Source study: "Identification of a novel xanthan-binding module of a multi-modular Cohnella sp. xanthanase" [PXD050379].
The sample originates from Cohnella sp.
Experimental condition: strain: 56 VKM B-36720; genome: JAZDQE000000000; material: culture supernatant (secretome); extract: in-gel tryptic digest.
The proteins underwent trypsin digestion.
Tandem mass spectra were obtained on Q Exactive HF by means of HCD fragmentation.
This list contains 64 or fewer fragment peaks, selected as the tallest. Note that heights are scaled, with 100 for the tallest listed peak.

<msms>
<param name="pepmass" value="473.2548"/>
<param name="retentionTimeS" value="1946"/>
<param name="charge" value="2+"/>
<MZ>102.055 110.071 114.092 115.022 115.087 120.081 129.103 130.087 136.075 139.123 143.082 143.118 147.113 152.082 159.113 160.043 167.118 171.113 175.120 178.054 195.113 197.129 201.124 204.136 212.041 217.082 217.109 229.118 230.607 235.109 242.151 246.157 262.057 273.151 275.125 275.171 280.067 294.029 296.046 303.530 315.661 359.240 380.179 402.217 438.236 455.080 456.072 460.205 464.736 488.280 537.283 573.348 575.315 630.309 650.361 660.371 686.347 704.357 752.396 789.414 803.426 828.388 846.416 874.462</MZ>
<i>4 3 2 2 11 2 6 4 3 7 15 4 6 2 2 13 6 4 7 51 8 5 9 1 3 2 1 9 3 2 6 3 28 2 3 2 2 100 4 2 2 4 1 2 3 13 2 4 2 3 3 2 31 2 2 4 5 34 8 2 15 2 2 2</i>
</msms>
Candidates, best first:
#1 AAVESEIAR: 99%
Theoretical neutral mass: 944.4927 Da | From protein: DUF2634 domain-containing protein (KB449_26415, A0ABT6TNT5) | Precursor neutral mass: 944.495 Da | Stretches of unproven order: none
Peaks accounted for: Imm-E = 102.06 | a2 = 115.09 | b2 = 143.08 | y1 = 175.12 | b3 = 242.15 | y2 = 246.16 | y3 = 359.24 | y7^2 = 402.22 | parent-17^2 = 464.74 | y4 = 488.28 | y5 = 575.32 | y6-18 = 686.35 | y6 = 704.36 | y7 = 803.43 | y8 = 874.46